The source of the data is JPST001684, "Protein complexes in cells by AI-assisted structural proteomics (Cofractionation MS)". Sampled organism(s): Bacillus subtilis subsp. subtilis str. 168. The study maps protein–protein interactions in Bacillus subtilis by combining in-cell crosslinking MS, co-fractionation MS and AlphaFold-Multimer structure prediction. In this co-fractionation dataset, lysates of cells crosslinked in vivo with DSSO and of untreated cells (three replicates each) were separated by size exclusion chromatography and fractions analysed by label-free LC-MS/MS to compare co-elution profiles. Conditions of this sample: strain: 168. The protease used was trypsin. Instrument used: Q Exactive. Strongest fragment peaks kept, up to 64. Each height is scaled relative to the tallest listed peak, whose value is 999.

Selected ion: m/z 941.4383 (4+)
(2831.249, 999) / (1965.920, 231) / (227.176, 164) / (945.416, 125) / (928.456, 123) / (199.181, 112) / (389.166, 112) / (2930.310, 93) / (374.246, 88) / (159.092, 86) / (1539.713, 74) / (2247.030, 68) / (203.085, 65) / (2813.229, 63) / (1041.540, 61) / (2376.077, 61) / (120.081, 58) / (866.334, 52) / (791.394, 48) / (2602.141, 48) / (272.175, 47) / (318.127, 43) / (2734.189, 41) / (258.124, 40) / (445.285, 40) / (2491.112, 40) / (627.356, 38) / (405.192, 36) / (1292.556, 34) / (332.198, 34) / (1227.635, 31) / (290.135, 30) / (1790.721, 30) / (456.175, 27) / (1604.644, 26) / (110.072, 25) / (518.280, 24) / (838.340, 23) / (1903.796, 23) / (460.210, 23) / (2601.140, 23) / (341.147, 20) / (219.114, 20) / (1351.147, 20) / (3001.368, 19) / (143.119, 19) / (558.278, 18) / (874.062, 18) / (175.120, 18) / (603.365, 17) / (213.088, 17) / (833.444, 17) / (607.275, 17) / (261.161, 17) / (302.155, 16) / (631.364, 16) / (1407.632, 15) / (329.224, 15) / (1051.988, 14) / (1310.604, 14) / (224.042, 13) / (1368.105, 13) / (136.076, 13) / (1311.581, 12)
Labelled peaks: no assignments
Ranking: no peptide assigned